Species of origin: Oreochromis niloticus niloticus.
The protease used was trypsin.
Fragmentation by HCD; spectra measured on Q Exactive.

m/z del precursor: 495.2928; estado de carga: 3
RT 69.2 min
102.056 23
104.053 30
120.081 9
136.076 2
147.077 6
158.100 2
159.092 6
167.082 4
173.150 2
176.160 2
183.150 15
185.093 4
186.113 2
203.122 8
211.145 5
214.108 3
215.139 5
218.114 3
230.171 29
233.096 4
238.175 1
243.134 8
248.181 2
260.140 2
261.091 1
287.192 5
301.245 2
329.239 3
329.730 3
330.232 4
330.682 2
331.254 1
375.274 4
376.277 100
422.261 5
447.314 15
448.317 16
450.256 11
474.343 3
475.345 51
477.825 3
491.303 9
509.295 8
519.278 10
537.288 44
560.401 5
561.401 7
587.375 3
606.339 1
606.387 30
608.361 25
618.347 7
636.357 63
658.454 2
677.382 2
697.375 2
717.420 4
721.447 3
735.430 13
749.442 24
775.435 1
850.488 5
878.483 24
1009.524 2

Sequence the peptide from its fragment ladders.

A precursor at m/z 495.2928 with charge 3+ means a neutral mass of 1482.857 Da.

y series read C-terminus first; origin at water plus a proton (19.018):
y1 376.277: +357.259 = K(+229.16)
y2 475.345: +99.068 = V
y3 606.387: +131.042 = M
y4 735.430: +129.043 = E
From the end of the y ladder to the whole peptide (MH+): 748.43 = an unread stretch

Starting from a proton (1.007), the b series reads from the N-terminus:
b1 287.192: +286.185 = G with the terminal +229.16
b2 450.256: +163.064 = Y
b3 537.288: +87.032 = S
b4 636.357: +99.069 = V
b5 749.442: +113.085 = L/I
b6 878.483: +129.041 = E
b7 1009.524: +131.041 = M
What is left from the last b ion to MH+ less water: 456.33 = perhaps K(+229.16) + V (order unknown)

(+229.16)-GYSVLEMVK(+229.16) is the matched peptide, and its calculated mass is 1482.852 Da. These steps cannot tell L from I.

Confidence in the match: secure, 99%
Assignments: E immonium = 102.056, M immonium = 104.053, Y immonium = 136.076, int(LE-CO) = 215.139, cleaved tag = 230.171, int(EM-CO) = 233.096, y2++ = 238.175, int(LE) = 243.134, int(EM) = 261.091, b1 = 287.192, y1 = 376.277, a2 = 422.261, b2 = 450.256, y2 = 475.345, a3 = 509.295, b3-H2O = 519.278, b3 = 537.288, y3 = 606.387, a4 = 608.361, b4-H2O = 618.347, b4 = 636.357, y4-H2O = 717.420, a5 = 721.447, y4 = 735.430, b5 = 749.442, a6 = 850.488, b6 = 878.483, b7 = 1009.524